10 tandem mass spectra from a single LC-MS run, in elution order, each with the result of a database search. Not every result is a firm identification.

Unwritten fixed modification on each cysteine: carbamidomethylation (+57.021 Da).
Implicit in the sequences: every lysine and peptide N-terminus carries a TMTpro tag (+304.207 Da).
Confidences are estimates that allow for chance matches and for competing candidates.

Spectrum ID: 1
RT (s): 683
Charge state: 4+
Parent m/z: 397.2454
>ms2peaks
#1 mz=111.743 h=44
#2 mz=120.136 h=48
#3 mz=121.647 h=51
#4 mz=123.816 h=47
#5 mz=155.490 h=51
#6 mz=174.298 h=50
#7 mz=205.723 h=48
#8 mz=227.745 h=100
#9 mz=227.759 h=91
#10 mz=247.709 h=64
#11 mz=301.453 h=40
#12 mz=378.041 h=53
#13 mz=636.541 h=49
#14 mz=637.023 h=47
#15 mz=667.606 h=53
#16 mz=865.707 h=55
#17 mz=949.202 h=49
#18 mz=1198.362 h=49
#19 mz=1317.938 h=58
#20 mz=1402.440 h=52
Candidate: no reliable match
Measured neutral mass: 1584.952 Da

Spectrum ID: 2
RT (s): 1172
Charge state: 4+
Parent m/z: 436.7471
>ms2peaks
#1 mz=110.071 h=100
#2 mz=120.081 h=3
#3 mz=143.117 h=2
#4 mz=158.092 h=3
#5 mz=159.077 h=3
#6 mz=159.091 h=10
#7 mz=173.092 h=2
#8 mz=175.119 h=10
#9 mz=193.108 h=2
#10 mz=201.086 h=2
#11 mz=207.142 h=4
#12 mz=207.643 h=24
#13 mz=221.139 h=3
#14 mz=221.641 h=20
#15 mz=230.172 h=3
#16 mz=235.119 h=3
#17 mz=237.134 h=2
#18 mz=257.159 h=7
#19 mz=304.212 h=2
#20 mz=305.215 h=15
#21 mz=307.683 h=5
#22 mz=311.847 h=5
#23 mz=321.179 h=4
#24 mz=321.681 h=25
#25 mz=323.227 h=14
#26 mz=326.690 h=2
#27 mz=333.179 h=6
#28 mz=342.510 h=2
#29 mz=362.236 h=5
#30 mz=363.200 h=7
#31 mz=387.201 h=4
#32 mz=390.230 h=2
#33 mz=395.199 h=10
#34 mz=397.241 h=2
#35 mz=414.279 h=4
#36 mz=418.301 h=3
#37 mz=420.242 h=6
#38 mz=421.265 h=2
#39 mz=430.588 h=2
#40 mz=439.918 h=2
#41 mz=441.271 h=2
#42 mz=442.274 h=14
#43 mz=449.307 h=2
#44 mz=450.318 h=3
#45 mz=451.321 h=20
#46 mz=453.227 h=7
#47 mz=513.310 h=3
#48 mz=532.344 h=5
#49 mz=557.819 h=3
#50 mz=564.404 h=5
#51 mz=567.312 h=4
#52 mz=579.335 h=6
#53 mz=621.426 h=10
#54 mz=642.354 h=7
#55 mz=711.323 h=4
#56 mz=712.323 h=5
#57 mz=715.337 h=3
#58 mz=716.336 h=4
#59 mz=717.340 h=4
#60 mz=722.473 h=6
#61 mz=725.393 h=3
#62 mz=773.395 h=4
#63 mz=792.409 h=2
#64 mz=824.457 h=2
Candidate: not identified
Measured neutral mass: 1742.959 Da

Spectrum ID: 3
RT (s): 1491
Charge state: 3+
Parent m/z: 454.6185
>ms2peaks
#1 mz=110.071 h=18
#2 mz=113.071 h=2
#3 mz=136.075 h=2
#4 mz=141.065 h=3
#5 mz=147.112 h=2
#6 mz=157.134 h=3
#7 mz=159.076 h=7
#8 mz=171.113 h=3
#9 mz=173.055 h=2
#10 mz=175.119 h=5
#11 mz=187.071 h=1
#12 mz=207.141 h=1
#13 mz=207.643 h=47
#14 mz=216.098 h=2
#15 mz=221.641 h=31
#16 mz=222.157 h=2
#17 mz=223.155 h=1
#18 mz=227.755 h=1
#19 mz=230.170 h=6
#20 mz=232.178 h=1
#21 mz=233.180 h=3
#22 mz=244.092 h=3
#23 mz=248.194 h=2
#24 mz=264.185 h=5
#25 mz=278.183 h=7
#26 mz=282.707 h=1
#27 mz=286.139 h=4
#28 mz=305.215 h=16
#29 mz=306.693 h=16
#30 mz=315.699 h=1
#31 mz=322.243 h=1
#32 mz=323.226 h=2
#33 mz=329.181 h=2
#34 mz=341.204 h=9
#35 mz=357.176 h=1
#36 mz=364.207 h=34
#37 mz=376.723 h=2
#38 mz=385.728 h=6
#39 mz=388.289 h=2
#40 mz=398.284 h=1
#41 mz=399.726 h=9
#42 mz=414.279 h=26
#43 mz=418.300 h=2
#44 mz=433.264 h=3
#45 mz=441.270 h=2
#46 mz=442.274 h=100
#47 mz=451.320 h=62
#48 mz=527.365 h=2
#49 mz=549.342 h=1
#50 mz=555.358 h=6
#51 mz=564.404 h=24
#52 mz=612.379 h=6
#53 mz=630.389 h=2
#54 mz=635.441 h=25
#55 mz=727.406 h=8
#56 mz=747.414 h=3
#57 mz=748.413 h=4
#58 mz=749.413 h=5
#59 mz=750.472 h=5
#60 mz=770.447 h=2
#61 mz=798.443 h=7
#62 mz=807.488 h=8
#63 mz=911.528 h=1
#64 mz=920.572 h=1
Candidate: no peptide assigned
Measured neutral mass: 1360.834 Da

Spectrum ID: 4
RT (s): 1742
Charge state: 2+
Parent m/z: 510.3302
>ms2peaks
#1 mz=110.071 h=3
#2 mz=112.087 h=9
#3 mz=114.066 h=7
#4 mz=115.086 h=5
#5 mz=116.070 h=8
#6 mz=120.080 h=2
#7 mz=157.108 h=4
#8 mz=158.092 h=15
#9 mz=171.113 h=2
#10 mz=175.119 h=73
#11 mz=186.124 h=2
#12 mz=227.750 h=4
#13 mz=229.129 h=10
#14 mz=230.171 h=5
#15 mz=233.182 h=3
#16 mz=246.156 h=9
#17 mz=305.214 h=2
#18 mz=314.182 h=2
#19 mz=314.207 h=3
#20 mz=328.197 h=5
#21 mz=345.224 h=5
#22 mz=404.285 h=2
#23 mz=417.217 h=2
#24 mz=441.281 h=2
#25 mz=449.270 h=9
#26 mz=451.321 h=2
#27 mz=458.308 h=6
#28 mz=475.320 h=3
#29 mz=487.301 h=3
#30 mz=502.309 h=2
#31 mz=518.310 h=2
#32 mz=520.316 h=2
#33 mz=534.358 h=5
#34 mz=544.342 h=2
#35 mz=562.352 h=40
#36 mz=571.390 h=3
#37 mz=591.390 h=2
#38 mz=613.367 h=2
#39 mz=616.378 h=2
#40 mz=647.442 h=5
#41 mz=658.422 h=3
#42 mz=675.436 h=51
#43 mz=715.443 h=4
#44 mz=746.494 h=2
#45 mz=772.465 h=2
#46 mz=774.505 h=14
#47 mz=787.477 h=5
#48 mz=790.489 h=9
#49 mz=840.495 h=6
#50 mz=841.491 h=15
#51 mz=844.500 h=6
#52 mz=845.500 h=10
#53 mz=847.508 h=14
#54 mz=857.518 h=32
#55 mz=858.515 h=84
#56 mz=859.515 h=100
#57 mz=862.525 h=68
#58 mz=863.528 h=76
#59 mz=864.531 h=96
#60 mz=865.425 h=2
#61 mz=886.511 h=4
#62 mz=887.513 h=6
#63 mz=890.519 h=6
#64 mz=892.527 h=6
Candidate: GSLLVAR - 0.90
Mods: only the fixed ones; Calculated mass: 1018.6460 Da; Error: -0.1 ppm; Bonds covered: 6 of 6; Organism: Homo sapiens; Measured neutral mass: 1018.646 Da
Interpreted peaks: y1 175.119, y2 246.156, y3 345.224, y4 458.308, y5 571.390, y6 658.422, b2 449.270, b3 562.352, b4 675.436, b5 774.505, y1-H2O 157.108, y1-NH3 158.092, y2-NH3 229.129, y3-NH3 328.197, y4-NH3 441.281, b3-H2O 544.342, a3 534.358, a4 647.442, internal SLL 314.207, imm R-NH3 112.087, tag ion 305.214

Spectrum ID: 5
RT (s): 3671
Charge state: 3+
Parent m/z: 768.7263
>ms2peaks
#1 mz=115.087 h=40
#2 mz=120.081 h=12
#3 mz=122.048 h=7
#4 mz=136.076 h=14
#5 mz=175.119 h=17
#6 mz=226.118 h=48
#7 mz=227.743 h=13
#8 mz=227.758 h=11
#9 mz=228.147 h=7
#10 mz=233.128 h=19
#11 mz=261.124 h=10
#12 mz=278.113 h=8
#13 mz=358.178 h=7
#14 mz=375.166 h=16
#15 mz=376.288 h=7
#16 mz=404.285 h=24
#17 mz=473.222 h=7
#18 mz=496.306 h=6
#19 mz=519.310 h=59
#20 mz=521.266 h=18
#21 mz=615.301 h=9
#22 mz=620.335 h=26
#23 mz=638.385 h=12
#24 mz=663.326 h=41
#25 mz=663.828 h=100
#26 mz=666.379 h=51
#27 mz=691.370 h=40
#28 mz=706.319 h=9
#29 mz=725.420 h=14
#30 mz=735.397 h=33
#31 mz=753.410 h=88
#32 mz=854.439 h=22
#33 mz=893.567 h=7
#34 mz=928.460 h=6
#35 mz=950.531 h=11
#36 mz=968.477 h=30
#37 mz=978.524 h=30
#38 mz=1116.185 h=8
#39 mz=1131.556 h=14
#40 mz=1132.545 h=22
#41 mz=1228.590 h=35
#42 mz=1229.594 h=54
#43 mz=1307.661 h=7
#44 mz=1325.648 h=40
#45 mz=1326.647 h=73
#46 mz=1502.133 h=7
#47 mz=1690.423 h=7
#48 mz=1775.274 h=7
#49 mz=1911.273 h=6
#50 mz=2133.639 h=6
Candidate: unknown
Measured neutral mass: 2303.157 Da

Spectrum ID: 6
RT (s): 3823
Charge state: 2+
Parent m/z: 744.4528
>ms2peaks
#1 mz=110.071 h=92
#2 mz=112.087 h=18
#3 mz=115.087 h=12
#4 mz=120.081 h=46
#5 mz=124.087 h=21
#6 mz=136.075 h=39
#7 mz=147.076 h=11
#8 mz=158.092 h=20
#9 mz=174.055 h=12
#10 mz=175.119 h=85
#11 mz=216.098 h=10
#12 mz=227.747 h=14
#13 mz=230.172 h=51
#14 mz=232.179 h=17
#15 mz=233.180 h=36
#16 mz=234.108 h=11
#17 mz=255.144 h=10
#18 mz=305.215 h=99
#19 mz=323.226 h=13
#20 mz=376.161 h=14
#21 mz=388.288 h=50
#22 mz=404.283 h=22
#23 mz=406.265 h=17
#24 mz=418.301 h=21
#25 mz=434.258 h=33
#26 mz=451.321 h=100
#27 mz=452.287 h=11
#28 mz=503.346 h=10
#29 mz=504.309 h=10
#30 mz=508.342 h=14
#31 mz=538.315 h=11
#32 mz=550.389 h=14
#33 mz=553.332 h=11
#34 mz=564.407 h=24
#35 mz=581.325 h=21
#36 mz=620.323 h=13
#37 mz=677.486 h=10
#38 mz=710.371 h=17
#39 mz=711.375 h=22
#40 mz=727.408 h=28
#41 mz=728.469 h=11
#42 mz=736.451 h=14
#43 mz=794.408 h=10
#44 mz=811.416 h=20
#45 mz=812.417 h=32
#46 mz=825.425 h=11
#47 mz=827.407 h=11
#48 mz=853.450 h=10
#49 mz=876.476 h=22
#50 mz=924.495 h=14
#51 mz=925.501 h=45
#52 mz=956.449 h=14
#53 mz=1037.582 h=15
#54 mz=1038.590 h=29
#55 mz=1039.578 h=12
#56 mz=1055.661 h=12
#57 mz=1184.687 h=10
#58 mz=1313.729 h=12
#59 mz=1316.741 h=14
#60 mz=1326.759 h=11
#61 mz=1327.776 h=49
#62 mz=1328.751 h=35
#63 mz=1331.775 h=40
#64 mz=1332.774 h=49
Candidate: EFETLIK - 0.70
Measured neutral mass: 1486.891 Da
Interpreted peaks: y1 451.321, y2 564.407, y3 677.486, b1 434.258, b2 581.325, b3 710.371, b4 811.416, b5 924.495, b6 1037.582, a1 406.265, a2 553.332, imm F 120.081, tag ion 305.215

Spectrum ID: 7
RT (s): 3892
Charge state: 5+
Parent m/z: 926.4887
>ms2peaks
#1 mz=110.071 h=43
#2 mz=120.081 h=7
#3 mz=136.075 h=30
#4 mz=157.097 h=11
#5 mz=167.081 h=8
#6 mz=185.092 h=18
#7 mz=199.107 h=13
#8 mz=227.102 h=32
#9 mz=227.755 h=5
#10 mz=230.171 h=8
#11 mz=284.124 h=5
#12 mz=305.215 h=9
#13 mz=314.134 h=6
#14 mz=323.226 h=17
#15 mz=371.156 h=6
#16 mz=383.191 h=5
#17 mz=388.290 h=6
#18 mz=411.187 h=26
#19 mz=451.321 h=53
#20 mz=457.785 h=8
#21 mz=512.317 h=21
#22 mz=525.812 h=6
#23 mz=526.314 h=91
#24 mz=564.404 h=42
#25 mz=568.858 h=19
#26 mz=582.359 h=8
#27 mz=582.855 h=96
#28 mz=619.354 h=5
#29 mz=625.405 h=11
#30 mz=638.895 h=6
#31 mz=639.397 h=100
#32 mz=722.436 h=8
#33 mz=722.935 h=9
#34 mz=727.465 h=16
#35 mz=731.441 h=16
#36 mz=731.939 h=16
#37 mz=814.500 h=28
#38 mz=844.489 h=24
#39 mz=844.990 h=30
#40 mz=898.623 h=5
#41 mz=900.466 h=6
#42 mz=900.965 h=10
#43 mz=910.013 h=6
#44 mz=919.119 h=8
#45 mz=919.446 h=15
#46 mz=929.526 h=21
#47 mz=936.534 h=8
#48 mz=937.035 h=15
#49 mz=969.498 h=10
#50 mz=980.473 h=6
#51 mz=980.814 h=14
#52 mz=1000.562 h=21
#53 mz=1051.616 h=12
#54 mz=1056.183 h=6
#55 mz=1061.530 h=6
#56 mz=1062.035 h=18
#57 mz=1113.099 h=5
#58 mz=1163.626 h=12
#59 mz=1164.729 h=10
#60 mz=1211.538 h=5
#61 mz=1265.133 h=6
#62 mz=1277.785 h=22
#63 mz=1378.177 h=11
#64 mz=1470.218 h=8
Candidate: unknown
Measured neutral mass: 4627.407 Da

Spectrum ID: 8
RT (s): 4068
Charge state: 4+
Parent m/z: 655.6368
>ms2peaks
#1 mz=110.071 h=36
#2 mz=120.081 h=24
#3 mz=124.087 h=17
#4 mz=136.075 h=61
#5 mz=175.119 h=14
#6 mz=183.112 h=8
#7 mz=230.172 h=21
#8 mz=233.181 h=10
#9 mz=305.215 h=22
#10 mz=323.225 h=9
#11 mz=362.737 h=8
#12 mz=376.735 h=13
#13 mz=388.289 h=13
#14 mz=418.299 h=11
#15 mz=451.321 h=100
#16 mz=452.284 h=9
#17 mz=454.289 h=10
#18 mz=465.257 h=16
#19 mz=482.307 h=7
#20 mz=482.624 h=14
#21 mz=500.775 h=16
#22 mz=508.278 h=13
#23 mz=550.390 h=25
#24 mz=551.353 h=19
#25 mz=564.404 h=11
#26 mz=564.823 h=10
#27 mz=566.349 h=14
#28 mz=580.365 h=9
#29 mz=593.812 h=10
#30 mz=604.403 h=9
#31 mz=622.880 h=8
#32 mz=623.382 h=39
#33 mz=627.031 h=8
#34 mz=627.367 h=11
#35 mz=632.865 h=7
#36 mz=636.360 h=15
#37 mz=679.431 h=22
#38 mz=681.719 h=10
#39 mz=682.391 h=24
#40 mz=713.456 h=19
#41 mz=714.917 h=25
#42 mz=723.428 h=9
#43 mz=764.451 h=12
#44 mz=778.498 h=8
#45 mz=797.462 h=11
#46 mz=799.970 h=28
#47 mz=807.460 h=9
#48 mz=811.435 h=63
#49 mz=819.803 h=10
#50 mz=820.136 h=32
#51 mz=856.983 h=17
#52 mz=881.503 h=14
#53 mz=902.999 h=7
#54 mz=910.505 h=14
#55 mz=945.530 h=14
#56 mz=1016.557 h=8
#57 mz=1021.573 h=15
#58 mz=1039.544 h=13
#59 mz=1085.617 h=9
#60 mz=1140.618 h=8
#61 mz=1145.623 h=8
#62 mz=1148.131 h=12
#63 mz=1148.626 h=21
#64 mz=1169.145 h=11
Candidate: ISVFRPGLRDVAYQYVK - 0.80
Measured neutral mass: 2618.518 Da
Interpreted peaks: y1 451.321, y2 550.390, y3 713.456, y12++ 856.983, b1 418.299, b3 604.403, b5++ 454.289, b10++ 723.428, b10+++ 482.624, b14+++ 636.360, b10-NH3++ 714.917, b11-NH3++ 764.451, b12-NH3++ 799.970, b13-NH3++ 881.503, b14-NH3++ 945.530, imm F 120.081, imm Y 136.075, tag ion 305.215

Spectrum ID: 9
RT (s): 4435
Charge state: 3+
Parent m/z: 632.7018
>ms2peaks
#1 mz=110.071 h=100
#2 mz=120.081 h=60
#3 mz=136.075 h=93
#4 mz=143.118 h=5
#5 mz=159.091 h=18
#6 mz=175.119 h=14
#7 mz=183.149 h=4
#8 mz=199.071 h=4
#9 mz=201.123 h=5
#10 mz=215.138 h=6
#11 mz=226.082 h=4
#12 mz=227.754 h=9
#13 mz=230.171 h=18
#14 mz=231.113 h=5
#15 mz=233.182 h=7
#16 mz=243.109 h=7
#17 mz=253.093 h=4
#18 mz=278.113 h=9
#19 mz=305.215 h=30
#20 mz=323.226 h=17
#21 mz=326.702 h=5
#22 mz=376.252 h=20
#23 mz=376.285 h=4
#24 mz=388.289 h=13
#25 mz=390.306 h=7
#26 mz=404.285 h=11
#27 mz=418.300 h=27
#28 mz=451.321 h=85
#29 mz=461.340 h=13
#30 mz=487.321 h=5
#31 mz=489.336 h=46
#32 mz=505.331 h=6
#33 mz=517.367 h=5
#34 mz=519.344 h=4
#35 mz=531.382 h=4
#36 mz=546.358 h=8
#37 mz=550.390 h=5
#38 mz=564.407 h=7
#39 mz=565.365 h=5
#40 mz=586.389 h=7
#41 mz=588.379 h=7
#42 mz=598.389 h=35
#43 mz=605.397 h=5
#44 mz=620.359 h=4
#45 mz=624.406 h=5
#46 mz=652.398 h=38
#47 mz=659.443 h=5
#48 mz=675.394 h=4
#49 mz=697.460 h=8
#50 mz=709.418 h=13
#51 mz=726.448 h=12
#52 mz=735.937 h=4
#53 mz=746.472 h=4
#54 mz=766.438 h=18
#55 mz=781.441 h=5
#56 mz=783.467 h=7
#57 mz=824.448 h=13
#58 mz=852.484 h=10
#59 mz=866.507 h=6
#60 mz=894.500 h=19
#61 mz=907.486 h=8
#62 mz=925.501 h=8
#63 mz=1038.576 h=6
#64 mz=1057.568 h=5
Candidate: ALYNQYLQFK - 0.99
Mods: only the fixed ones; Calculated mass: 1895.0802 Da; Error: +1.8 ppm; Bonds covered: 9 of 9; Organism: Homo sapiens; Measured neutral mass: 1895.084 Da
Interpreted peaks: y1 451.321, y2 598.389, y3 726.448, b1 376.252, b2 489.336, b3 652.398, b4 766.438, b5 894.500, b6 1057.568, y3-NH3 709.418, a2 461.340, a3 624.406, a5 866.507, internal NQ 243.109, internal YN 278.113, imm F 120.081, imm Y 136.075, tag ion 305.215

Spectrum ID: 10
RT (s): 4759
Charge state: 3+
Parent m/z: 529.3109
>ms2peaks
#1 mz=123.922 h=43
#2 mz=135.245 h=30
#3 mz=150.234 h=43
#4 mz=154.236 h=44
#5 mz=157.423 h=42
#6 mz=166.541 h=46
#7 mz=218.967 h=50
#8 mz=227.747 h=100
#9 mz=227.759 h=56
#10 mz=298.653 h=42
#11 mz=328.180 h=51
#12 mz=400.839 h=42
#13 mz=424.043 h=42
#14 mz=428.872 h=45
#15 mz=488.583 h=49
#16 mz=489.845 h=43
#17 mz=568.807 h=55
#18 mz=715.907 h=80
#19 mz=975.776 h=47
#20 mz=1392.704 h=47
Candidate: not identified
Measured neutral mass: 1584.911 Da

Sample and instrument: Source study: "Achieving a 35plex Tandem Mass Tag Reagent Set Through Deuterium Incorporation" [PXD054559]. Species: Homo sapiens. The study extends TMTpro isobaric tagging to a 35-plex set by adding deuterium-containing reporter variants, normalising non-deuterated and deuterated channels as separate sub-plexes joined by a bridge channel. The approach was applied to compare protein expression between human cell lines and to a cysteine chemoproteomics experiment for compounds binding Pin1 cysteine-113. The sample: material: cells. The peptides come from proteins digested with trypsin. The fragmentation method was HCD.